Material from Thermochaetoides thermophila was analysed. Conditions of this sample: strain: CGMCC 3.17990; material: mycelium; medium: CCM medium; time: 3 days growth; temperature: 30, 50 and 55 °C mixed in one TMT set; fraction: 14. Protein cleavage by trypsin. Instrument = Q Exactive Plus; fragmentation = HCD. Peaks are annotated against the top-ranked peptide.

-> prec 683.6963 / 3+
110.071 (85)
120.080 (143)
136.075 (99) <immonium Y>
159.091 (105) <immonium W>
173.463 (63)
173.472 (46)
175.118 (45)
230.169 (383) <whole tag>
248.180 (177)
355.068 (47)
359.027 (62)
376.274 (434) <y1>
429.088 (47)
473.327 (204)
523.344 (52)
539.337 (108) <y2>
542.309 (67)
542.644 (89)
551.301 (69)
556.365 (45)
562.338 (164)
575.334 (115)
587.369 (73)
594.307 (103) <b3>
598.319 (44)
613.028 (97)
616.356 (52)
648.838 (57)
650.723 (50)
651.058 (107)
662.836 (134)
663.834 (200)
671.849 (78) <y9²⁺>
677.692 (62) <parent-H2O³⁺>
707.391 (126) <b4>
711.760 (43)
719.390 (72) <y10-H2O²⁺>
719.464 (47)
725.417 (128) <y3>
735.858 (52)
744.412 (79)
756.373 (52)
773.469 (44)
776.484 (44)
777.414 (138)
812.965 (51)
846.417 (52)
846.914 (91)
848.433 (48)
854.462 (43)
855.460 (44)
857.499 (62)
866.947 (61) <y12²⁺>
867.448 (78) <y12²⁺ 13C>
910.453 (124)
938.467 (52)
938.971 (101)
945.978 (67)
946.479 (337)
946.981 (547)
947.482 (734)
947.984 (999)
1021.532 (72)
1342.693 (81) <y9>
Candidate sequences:
1) [TMT6plex]-SYNLPGQALEWYK[TMT6plex] + a sodium ion in place of a proton (+21.982 Da) (site open) (0.90)
Protein match: Putative farnesyl pyrophosphate protein (CTHT_0028580, G0S7R8)
Position in protein: 27-39
Taxon: Chaetomium thermophilum
Precursor neutral mass: 2048.067 Da